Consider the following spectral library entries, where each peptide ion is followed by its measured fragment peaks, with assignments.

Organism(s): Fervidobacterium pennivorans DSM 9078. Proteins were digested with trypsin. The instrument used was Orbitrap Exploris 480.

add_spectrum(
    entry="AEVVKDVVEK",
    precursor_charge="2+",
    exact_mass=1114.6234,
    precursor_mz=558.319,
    moz=[120.0806,129.1021,130.0860,136.0755,143.1181,147.1125,155.0810,171.1490,173.0918,175.1189,177.1030,189.1230,193.0975,199.1444,201.0867,201.1214,204.1343,215.1393,221.1281,226.5337,226.5651,240.1351,243.1342,249.1237,258.1443,262.1400,276.1556,288.2035,300.1548,317.2179,375.2241,408.7420,442.2662,446.2596,447.2287,447.7296,458.2789,461.1610,474.2907,513.7964,522.8017,523.3105,541.3393,571.3066,589.3204,626.2882,642.3502,670.3774,711.8390,717.4141,739.3760,741.4147,759.3360,796.4008,797.3992,802.3743,816.4828,828.3882,830.3583,840.4904,894.4487,915.5495,929.4297,1048.4652],
    height=[35,67,35,21,6,63,23,18,50,10,6,15,7,7,100,10,31,6,62,7,16,7,33,6,20,13,16,7,45,58,12,9,18,10,7,10,27,8,10,7,9,6,11,9,21,12,13,7,11,51,6,19,6,10,11,7,54,9,33,8,7,31,19,7],
    assignment=["","y1-H2O","y1-NH3","","","y1","","internal VV-CO","a2","","","","","internal VV","b2","","","","","","","","","","y2-H2O","","y2","","b3","","y3","y7^2+","internal VVKD","","","","y8^2+","","y4","y9-H2O^2+","y9^2+","","","y5-H2O","y5","","b6","","","y6","","b7","","","","","y7","","","b8","","y8","",""]
)
Conf.: 0.99